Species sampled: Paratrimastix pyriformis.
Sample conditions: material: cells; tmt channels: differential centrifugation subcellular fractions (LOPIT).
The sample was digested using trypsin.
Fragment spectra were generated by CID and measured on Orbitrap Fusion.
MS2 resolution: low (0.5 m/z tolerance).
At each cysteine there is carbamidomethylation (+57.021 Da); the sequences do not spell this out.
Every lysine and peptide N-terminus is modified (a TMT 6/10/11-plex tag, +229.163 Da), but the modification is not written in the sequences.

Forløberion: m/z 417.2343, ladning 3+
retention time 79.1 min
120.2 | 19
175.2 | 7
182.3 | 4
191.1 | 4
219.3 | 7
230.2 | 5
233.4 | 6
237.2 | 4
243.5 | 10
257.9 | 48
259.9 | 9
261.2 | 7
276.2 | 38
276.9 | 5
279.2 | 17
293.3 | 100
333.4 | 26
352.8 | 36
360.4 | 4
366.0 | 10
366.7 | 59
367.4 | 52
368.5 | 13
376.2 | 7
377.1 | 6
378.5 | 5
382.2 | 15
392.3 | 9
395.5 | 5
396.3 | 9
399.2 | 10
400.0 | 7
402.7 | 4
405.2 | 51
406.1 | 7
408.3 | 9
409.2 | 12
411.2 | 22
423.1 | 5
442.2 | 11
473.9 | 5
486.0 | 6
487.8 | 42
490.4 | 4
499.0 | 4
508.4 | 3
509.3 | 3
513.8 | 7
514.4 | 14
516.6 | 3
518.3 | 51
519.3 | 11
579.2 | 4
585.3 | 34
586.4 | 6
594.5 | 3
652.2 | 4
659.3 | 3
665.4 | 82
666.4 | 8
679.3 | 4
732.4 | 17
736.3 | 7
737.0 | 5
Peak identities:
ion	m/z
y1+ +R	175.2
y2+ +T	276.2
y3+ +E	405.2
y4+ +L	518.3
y4++	259.9
y5+ +F	665.4
y5++	333.4
y7++ +FA	442.2
b2+ +HF	514.4
b2++	257.9
b3+ +A	585.3
b3++	293.3
b4+ +F	732.4
b4++	366.7
b6++ +LE	487.8
p-H2O+++	411.2
immonium F	120.2
y3+ isotope	406.1
y4+ isotope	519.3
b3+ isotope	586.4
y5+ isotope	666.4
Candidate sequences:
* HFAFLETR (high)
PTMs: only the fixed ones
Calculated mass: 1248.6818 Da
Matched intensity: 65%
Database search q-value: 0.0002
Protein: Uncharacterized protein (PAPYR_6386, A0ABQ8UGT3)
Precursor neutral mass: 1248.681 Da